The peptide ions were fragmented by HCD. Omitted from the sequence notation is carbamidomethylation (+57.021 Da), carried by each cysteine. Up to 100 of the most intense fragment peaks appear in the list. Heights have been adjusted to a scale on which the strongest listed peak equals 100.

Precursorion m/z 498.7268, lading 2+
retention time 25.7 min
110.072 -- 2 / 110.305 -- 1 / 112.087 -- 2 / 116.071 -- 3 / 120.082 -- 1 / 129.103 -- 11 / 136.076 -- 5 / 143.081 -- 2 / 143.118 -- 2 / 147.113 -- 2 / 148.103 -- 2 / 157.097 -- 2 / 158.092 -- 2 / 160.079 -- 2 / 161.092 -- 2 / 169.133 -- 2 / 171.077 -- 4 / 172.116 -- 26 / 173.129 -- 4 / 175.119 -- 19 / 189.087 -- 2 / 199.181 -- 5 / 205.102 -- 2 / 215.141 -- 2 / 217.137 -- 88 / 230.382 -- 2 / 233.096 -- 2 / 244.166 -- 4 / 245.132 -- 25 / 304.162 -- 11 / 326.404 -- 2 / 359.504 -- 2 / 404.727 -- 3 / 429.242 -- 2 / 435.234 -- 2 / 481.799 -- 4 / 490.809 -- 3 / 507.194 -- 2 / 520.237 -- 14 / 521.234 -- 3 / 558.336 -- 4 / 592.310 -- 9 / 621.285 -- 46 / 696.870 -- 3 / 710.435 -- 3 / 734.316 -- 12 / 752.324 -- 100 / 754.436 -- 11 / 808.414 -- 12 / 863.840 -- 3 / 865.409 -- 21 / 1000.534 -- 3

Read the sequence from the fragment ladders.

With a charge of 2+, the precursor at m/z 498.7268 amounts to 995.439 Da as a neutral molecule.

Beginning at water plus a proton (19.018), read the y ions from the C-terminus:
y1 175.119: +156.101 = R
y2 304.162: +129.043 = E
y4 520.237: +216.075 = possibly D + T, or E + S (order not shown)
y5 621.285: +101.048 = T
y6 752.324: +131.039 = M
y7 865.409: +113.085 = L/I
End of the y ladder to MH+: 131.04 = M

These steps get as far as MLMT{216.075}ER, leaving the gaps open. I and L are not distinguished.

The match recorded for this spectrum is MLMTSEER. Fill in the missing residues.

- SE: calculated 216.075, observed 216.075
Peptide mass: 995.442 Da (calculated).

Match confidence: very high
Fragment assignments: [(112.087, "imm R-NH3"), (158.092, "y1-NH3"), (161.092, "internal-TS-CO"), (171.077, "internal-TS-H2O"), (175.119, "y1"), (189.087, "internal-TS"), (205.102, "internal-MT-CO"), (217.137, "a2"), (233.096, "internal-MT"), (245.132, "b2"), (304.162, "y2"), (520.237, "y4"), (621.285, "y5"), (734.316, "y6-H2O"), (752.324, "y6"), (865.409, "y7")]